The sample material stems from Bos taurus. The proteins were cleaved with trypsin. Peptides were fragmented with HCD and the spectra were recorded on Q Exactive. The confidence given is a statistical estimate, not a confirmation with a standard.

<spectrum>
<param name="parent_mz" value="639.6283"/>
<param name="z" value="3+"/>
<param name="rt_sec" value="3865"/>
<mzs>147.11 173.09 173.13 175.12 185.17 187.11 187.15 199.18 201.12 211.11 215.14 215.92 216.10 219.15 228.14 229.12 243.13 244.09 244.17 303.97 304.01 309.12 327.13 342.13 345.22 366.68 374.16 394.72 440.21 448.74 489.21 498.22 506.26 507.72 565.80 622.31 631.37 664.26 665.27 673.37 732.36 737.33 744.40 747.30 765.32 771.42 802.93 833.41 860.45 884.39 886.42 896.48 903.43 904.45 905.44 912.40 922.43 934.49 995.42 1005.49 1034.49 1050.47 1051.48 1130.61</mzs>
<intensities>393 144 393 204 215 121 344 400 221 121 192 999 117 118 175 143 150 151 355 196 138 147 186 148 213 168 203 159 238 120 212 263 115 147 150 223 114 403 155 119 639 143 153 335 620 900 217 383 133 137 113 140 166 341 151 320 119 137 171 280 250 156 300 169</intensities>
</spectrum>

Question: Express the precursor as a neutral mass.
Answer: The m/z less the proton mass (1.00728), all multiplied by 3, is 1915.863 Da.

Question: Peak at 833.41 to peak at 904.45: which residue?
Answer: For a gap of 71.04, the match is alanine (A), with residue mass 71.04.

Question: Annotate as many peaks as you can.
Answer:
y1: 147.11
y2: 244.17
y4: 506.26
y6: 732.36
y6(2+): 366.68
y7: 833.41
y8: 904.45
y9: 1005.49
b6: 664.26
b7: 765.32
b8: 912.40
y8-H2O: 886.42
b7-H2O: 747.30
b7-H2O(2+): 374.16
b9-H2O: 995.42
b9-H2O(2+): 498.22
a8: 884.39
internal PED: 342.13

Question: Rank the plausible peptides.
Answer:
- RDDGGYTFTATPEDFPK (99%)

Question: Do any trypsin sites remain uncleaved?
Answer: Yes, 1: after R1.

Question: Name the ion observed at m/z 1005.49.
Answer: The ion y9 gives the peak at m/z 1005.49; it corresponds to the last 9 residues (TATPEDFPK), charge 1+.

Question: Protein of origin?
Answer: Transducin beta-like protein 2 (TBL2, Q0P5H6), residues 169 to 185.